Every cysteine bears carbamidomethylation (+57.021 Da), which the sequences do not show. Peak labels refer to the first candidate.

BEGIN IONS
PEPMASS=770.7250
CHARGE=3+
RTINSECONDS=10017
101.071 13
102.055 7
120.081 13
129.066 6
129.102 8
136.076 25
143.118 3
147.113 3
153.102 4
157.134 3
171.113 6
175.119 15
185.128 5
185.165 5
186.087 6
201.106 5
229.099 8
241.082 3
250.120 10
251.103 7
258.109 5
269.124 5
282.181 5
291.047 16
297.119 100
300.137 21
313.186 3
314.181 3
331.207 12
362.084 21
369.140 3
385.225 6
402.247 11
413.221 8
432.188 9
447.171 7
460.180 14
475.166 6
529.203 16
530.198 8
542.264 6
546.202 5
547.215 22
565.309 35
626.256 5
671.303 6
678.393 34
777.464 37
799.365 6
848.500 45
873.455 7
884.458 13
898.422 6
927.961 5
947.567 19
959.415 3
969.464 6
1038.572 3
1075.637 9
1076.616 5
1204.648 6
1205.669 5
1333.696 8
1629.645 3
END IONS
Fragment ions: 175.119 is y1 | 331.207 is y3 | 402.247 is y4 | 565.309 is y5 | 678.393 is y6 | 777.464 is y7 | 848.500 is y8 | 947.567 is y9 | 1075.637 is y10 | 186.087 is b2 | 314.181 is y3-NH3 | 297.119 is b3-NH3 | 460.180 is b4-NH3 | 547.215 is b5-NH3 | 101.071 is a1 | 129.066 is int. AG | 143.118 is int. VA-CO | 157.134 is int. AI-CO | 171.113 is int. VA | 185.128 is int. AI | 201.106 is int. PM-CO | 229.099 is int. PM | 251.103 is int. YS | 258.109 is int. EQ | 300.137 is int. PMA | 413.221 is int. PMAI | 542.264 is int. PMAIE | 671.303 is int. PMAIEE | 102.055 is immonium E | 136.076 is immonium Y
Potential peptides:
#1 QGQYSPMAIEEQVAVIYAGVR selected as M+1 (90%)
PTMs: none; Theoretical neutral mass: 2308.1522 Da; Intensity explained: 68%; Bond coverage: 10 of 20; Protein: ATP synthase F(1) complex subunit alpha, mitochondrial (ATP5F1A, P25705); Protein's organism: Homo sapiens; Measured neutral mass: 2309.153 Da (M+1 peak); Order taken from the database: Q1-G2, Q3-E11, G19-V20

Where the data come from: Taxon: Homo sapiens. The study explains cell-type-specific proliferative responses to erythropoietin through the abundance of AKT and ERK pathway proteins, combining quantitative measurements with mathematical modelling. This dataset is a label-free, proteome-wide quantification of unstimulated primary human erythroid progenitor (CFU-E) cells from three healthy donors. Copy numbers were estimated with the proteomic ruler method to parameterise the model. Recorded for this sample: strain: primary erythroid progenitor (CFU-E) cells; material: whole cell lysate; clinical group: healthy donor; treatment: unstimulated, growth factor deprived; method: label-free LC-MS/MS, Q Exactive. Proteins were cut into peptides with trypsin. The method of fragmentation was HCD.